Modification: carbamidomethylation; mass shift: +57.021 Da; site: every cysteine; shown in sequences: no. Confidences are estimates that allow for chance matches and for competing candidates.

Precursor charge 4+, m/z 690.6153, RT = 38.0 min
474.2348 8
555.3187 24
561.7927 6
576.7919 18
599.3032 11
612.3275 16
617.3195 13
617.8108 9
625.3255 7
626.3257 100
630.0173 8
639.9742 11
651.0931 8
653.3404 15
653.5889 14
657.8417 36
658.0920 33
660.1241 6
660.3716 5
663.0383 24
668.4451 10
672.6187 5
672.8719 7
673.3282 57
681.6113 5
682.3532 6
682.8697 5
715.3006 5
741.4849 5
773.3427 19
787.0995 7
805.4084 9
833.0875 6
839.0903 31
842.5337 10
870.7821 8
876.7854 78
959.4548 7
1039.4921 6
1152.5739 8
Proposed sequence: SGDAAAGKDAGDKARAM[Oxidation]ATGVTAKPVTIL (confidence 60%)
Neutral mass: 2758.432 Da
Fragment assignments:
- b21 3+, 639.9742
- y20 3+, 663.0383
- y7, 741.4849
- b9, 773.3427
- b26 3+, 805.4084
- b27 3+, 839.0903
- y8, 842.5337
- b28 3+, 876.7854
- b21 2+, 959.4548

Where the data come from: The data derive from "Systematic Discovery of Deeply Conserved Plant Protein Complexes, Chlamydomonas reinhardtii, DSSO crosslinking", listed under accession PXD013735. The sample originates from Chlamydomonas reinhardtii. Conditions of this sample: run type: fraction series; strain: UTEX 90; material: whole-cell native extract; treatment: DSSO crosslinking (0.5 mM, 1 hour); extract: size exclusion chromatography fraction of native extract; fraction: SEC fraction 14. Cleaved with chymotrypsin. Measured on Orbitrap Fusion Lumos (CID).